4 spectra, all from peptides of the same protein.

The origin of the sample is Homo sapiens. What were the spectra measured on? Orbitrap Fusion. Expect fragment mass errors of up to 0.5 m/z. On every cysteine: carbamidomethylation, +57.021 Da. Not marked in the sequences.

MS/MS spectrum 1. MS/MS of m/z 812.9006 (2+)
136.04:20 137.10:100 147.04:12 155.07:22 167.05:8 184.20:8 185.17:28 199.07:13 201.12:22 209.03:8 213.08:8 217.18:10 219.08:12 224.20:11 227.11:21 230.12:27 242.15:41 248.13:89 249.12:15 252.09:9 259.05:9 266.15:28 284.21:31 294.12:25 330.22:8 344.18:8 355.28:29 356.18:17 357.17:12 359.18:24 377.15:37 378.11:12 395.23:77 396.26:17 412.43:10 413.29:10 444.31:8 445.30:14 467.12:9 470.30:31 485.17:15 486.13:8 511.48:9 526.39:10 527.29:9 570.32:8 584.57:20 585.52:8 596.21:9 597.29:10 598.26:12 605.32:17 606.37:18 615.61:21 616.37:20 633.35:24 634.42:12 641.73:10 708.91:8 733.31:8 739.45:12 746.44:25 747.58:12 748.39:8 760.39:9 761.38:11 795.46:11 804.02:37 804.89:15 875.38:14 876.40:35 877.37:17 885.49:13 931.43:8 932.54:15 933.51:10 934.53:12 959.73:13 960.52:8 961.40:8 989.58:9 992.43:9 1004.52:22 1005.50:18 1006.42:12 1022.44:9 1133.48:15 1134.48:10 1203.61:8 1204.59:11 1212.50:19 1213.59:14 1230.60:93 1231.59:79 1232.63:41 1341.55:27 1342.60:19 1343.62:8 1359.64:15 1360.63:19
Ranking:
1. EK[+8.0142]EPEEELYDLSK[+8.0142] [very high]
Annotation: 136.04 (imm(Y)), 137.10 (y1-H2O), 155.07 (y1), 224.20 (y2-H2O), 242.15 (y2), 248.13 (b2-H2O), 266.15 (b2), 355.28 (y3), 377.15 (b3-H2O), 395.23 (b3), 396.26 (b3 iso1), 470.30 (y4), 633.35 (y5), 634.42 (y5 iso1), 733.31 (b6-NH3), 746.44 (y6), 747.58 (y6 iso1), 804.02 (prec-H2O++), 875.38 (y7), 992.43 (b8), 1004.52 (y8), 1133.48 (y9), 1134.48 (y9 iso1), 1230.60 (y10), 1231.59 (y10 iso1), 1359.64 (y11)

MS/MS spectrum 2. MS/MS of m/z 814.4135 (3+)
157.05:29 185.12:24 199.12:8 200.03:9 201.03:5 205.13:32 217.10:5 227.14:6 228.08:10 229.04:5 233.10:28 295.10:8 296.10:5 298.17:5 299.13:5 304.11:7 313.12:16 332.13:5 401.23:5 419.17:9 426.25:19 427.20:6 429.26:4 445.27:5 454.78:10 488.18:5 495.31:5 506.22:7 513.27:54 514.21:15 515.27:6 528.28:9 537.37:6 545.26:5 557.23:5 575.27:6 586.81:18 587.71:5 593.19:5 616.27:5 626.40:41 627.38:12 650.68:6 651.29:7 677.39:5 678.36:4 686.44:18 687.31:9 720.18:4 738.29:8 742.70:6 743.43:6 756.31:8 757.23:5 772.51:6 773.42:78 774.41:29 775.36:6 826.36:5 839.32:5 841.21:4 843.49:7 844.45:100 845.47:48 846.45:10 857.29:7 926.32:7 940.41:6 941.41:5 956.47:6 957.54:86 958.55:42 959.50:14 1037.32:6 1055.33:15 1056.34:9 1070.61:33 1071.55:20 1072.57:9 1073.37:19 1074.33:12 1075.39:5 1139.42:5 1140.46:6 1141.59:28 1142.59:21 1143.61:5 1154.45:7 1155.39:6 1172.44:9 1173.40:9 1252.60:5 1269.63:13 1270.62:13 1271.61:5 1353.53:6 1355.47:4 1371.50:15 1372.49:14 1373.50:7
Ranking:
1. TMADSSYTSEVQAILAFLSLQR[+10.0083] [very high]
Annotation: 157.05 (y2++), 185.12 (y1), 205.13 (a2), 233.10 (b2), 295.10 (y2-H2O), 304.11 (b3), 313.12 (y2), 419.17 (b4), 426.25 (y3), 427.20 (y3 iso1), 488.18 (b5-H2O), 495.31 (y4-H2O), 506.22 (b5), 513.27 (y4), 514.21 (y4 iso1), 575.27 (b6-H2O), 586.81 (b11++), 593.19 (b6), 626.40 (y5), 627.38 (y5 iso1), 686.44 (b13++), 738.29 (b7-H2O), 756.31 (b7), 773.42 (y6), 774.41 (y6 iso1), 839.32 (b8-H2O), 843.49 (y15++), 844.45 (y7), 845.47 (y7 iso1), 857.29 (b8), 926.32 (b9-H2O), 957.54 (y8), 958.55 (y8 iso1), 1055.33 (b10-H2O), 1056.34 (b10-H2O iso1), 1070.61 (y9), 1071.55 (y9 iso1), 1073.37 (b10), 1074.33 (b10 iso1), 1141.59 (y10), 1142.59 (y10 iso1), 1154.45 (b11-H2O), 1172.44 (b11), 1269.63 (y11), 1270.62 (y11 iso1), 1353.53 (b13-H2O), 1371.50 (b13), 1372.49 (b13 iso1)

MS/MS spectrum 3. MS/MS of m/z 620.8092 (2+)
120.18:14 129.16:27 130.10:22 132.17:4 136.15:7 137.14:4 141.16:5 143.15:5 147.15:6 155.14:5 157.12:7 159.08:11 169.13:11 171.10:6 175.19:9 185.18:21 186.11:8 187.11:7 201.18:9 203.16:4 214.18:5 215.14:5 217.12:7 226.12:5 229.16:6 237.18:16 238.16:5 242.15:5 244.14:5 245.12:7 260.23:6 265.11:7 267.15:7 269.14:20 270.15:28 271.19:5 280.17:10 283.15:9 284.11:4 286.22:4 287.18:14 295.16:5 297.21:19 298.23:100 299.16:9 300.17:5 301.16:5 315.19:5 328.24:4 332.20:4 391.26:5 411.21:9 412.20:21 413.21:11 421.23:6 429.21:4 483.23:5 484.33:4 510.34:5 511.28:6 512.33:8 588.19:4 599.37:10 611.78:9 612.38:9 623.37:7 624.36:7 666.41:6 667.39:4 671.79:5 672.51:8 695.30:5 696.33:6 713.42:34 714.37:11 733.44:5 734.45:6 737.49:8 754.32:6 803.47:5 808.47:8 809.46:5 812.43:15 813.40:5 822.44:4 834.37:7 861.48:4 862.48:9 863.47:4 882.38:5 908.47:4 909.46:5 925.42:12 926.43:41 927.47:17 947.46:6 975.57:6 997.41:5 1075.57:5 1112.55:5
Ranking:
1. QWNVNWDIR[+10.0083] [very high]
Annotation: 159.08 (imm(W)), 185.18 (y1), 280.17 (y2-H2O), 287.18 (a2), 297.21 (b2-H2O), 298.23 (y2), 315.19 (b2), 411.21 (b3-H2O), 412.20 (b3-NH3), 413.21 (y3), 429.21 (b3), 510.34 (b4-H2O), 511.28 (b4-NH3), 599.37 (y4), 611.78 (prec-H2O++), 624.36 (b5-H2O), 695.30 (y5-H2O), 696.33 (y5-NH3), 713.42 (y5), 714.37 (y5 iso1), 812.43 (y6), 813.40 (y6 iso1), 908.47 (y7-H2O), 909.46 (y7-NH3), 925.42 (b7-H2O), 926.43 (y7), 927.47 (y7 iso1), 1112.55 (y8)

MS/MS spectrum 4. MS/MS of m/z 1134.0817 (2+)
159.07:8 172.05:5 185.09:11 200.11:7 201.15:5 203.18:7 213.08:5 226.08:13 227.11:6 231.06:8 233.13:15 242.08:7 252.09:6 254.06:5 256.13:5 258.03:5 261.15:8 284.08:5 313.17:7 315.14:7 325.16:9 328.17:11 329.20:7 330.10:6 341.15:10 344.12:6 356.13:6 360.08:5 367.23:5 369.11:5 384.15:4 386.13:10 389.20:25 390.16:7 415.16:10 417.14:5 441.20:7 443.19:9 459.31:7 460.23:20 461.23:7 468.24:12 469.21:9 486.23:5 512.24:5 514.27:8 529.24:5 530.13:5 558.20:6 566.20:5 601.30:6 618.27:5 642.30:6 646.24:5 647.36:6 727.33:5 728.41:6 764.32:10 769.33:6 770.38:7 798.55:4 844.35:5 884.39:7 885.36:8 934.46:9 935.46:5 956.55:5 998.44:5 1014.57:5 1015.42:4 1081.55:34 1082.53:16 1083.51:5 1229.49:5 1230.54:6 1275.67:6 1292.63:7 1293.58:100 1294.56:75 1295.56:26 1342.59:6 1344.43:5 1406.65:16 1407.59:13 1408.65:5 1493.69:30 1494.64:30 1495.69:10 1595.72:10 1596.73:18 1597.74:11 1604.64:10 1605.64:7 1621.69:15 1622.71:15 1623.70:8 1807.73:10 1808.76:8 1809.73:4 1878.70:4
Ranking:
1. FIQAWQSLPDFGISYVMVR[+10.0083] [very high]
Annotation: 159.07 (imm(W)), 185.09 (y1), 233.13 (a2), 261.15 (b2), 284.08 (y2), 389.20 (b3), 390.16 (b3 iso1), 415.16 (y3), 443.19 (b4-NH3), 460.23 (b4), 461.23 (b4 iso1), 514.27 (y4), 618.27 (a5), 646.24 (b5), 647.36 (y11++), 764.32 (y6), 844.35 (b7-NH3), 934.46 (y8), 935.46 (y8 iso1), 956.55 (b8-H2O), 1081.55 (y9), 1082.53 (y9 iso1), 1275.67 (y11-H2O), 1293.58 (y11), 1294.56 (y11 iso1), 1406.65 (y12), 1407.59 (y12 iso1), 1493.69 (y13), 1494.64 (y13 iso1), 1604.64 (y14-NH3), 1605.64 (y14-NH3 iso1), 1621.69 (y14), 1622.71 (y14 iso1), 1807.73 (y15), 1808.76 (y15 iso1)

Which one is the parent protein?
Fermitin family homolog 3 (FERMT3, Q86UX7).

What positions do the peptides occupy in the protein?
EKEPEEELYDLSK (154-166), TMADSSYTSEVQAILAFLSLQR (460-481), FIQAWQSLPDFGISYVMVR (543-561), QWNVNWDIR (599-607).

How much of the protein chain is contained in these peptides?
63 of 667 residues; coverage 9%.